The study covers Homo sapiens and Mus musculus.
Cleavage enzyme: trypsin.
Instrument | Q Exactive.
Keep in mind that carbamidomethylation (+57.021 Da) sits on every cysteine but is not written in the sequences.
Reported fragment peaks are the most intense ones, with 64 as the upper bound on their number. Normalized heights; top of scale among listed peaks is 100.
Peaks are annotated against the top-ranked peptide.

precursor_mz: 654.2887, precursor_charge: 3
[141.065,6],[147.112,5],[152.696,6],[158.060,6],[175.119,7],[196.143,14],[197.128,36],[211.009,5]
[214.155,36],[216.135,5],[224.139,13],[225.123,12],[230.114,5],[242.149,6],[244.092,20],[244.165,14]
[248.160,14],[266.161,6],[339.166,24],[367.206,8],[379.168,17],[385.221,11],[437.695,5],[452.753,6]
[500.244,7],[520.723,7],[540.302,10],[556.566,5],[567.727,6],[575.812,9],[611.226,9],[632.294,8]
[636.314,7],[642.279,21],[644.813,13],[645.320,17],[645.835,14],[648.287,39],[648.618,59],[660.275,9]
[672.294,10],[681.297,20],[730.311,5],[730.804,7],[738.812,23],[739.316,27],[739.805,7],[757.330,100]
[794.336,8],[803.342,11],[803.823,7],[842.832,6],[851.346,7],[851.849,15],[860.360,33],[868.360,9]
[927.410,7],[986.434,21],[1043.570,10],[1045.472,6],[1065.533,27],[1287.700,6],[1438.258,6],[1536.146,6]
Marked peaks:
- 147.11: y1
- 214.16: a2
- 216.14: internal SK
- 224.14: b2-18
- 225.12: b2-17
- 230.11: internal TQ
- 242.15: b2
- 244.09: internal NE
- 248.16: y2
- 339.17: b3-17
- 367.21: y3-18
- 379.17: y6^2
- 385.22: y3
- 500.24: y4
- 611.23: internal PCDHT
- 648.29: precursor-18^3
- 648.62: precursor-17^3
- 660.28: y5
- 672.29: y11-18^2
- 681.30: y11^2
- 730.31: y12-17^2
- 738.81: y12^2
- 739.32: y6-18
- 757.33: y6
- 794.34: y13-18^2
- 803.34: y13^2
- 851.35: y14-18^2
- 851.85: y14-17^2
- 860.36: y14^2
- 868.36: y7-17
- 986.43: y8
Call: QLNEDCSKTQPCDHTK, probability 99%
PTMs: only the fixed ones; Formula: C77H125N25O31S2; Precursor mass error: +1.4 ppm; Bond coverage: 11 of 15; Residues the ladder does not order: Q1-L2, C6-K8, T9-Q10